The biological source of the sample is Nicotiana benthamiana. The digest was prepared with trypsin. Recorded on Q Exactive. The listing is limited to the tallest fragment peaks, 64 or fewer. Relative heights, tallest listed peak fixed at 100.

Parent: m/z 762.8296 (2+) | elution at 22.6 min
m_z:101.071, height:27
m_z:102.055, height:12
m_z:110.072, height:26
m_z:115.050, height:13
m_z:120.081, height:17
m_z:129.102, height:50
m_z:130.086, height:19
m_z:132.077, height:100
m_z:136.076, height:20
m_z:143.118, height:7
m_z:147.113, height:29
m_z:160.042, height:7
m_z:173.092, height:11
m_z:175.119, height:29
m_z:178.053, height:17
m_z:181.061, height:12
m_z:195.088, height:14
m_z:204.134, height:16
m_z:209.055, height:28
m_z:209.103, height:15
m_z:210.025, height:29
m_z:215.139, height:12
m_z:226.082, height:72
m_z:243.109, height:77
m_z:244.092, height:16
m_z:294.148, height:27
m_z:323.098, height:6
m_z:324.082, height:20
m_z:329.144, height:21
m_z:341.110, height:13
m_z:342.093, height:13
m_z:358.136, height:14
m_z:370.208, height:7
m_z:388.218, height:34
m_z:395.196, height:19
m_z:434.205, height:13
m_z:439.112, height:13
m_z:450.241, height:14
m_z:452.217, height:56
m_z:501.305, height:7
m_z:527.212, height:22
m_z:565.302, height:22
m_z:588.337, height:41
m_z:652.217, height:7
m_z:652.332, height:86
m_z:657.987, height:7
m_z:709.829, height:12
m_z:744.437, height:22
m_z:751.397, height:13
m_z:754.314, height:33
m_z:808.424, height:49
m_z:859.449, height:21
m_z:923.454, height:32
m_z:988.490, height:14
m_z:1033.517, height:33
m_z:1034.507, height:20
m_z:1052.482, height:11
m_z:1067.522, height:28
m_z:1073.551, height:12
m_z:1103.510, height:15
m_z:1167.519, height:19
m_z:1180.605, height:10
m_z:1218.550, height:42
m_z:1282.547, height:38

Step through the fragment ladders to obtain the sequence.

The 2+ precursor ion, m/z 762.8296, has neutral mass 1523.645 Da.

Start at 19.018 (water plus a proton) and follow the y series from the C-terminus:
y1 147.113: +128.095 = K
y2 294.148: +147.035 = M(+15.99)
y3 395.196: +101.048 = T
y4 452.217: +57.021 = G
y5 565.302: +113.085 = L/I
y6 652.332: +87.030 = S
y7 751.397: +99.065 = V
y8 808.424: +57.027 = G
y9 923.454: +115.030 = D
y11 1167.519: +244.065 = a gap, perhaps D + E
y12 1282.547: +115.028 = D
Gap from the last y ion to MH+: 242.10 = a gap, perhaps N + Q

Take a proton (1.007) as the start and read the b series from the N-terminus:
b2 243.109: +242.102 = a gap, perhaps N + Q
b3 358.136: +115.027 = D

So far the sequence reads <242.102>D<244.065>DGVSLGTM(ox)K, with masses in place of the unread parts. Leu and Ile weigh the same, so both are written L.

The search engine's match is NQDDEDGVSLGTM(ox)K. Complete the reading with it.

242.102 Da is NQ, whose residues add up to 242.102.
244.065 Da is DE, whose residues add up to 244.070.
Its calculated mass is 1523.641 Da, and the precursor gives 1523.645.

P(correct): 99%
Ions assigned: imm(Q) at 101.07, imm(E) at 102.06, y1-H2O+ at 129.10, y1-NH3+ at 130.09, y1+ at 147.11, b2-NH3+ at 226.08, b2+ at 243.11, int. QD at 244.09, y2+ at 294.15, b3-NH3+ at 341.11, b3+ at 358.14, y4-CH4SO+ at 388.22, y3+ at 395.20, y4-H2O+ at 434.21, y4+ at 452.22, y5-CH4SO+ at 501.31, y5+ at 565.30, y6-CH4SO+ at 588.34, y6+ at 652.33, y7+ at 751.40, parent-NH3++ at 754.31, y8+ at 808.42, y9-CH4SO+ at 859.45, y9+ at 923.45, y10-CH4SO+ at 988.49, y11+ at 1167.52, y12-CH4SO+ at 1218.55, y12+ at 1282.55